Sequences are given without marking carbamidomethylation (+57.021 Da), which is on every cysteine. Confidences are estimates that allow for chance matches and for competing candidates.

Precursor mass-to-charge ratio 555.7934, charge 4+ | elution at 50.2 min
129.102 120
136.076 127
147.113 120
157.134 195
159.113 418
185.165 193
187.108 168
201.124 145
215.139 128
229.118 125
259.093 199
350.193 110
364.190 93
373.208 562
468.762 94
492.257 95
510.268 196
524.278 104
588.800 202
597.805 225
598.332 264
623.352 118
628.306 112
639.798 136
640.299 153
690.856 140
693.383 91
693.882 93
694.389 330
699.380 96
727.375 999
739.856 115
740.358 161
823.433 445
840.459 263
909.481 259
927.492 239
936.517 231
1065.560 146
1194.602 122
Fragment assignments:
147.11	y1 +K
373.21	y3 +PE
187.11	y3^2+
510.27	y4 +H
623.35	y5 +L
694.39	y6 +A
823.43	y7 +E
936.52	y8 +I
468.76	y8^2+
1065.56	y9 +E
1194.60	y10 +E
597.81	y10^2+
690.86	y12^2+ +SV
598.33	b5
727.38	b6 +E
364.19	b6^2+
840.46	b7 +L
927.49	b8 +S
129.10	y1-H2O
492.26	y4-H2O
524.28	y9-H2O^2+
588.80	y10-H2O^2+
909.48	b8-H2O
185.17	a2
699.38	a6
201.12	int(LS)
229.12	int(VE)
259.09	int(EE)
Leading candidate: VIRNDELSVEEIEALHPEK (confidence 0.99)
Modified residues: none | Chemical formula: C96H158N26O34 | Theoretical neutral mass: 2219.1434 Da | Intensity explained: 77% | Bonds covered: 13 of 18 | Precursor neutral mass: 2219.144 Da | Stretches of unproven order: V1-D5, P17-E18

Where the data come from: The study's record names Sulfurospirillum multivorans and Sulfurospirillum cavolei NBRC 109482. Sample conditions: material: cells; extract: crude extract, short SDS gel cleanup. Enzymatic digestion was performed using trypsin. Tandem mass spectra were obtained on Orbitrap Fusion by means of HCD fragmentation.